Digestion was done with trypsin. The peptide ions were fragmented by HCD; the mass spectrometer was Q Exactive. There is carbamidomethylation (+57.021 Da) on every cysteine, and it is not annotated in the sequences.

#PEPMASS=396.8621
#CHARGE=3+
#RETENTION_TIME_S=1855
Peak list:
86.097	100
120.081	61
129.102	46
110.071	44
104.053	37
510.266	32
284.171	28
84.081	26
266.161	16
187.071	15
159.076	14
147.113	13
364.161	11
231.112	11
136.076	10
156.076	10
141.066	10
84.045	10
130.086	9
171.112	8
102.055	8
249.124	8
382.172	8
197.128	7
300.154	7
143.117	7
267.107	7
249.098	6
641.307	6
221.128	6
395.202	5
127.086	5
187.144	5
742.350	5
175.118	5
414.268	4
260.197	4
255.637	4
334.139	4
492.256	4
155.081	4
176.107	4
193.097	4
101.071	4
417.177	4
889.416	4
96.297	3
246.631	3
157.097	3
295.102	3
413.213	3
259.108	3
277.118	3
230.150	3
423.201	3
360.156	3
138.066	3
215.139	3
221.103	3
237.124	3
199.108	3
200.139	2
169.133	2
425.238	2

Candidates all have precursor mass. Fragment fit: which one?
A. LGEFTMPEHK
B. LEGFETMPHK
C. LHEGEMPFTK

A fits best.

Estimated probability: 0.99
Explained peaks: immonium E-H2O at 84.045, immonium K-NH3 at 84.081, immonium L/I at 86.097, immonium E at 102.055, immonium M at 104.053, immonium H at 110.071, immonium F at 120.081, y1-H2O at 129.102, y1-NH3 at 130.086, a2 at 143.117, y1 at 147.113, GE-CO internal at 159.076, b2 at 171.112, GE internal at 187.071, FT-CO internal at 221.128, FT-H2O internal at 231.112, y4-H2O++ at 246.631, EH-H2O internal at 249.098, FT internal at 249.124, y4++ at 255.637, EF-H2O internal at 259.108, y2-H2O at 266.161, EH internal at 267.107, EF internal at 277.118, y2 at 284.171, b3 at 300.154, GEF internal at 334.139, PEH internal at 364.161, y3-H2O at 395.202, y3 at 413.213, y4-H2O at 492.256, y4 at 510.266, y5 at 641.307, y6 at 742.350, y7 at 889.416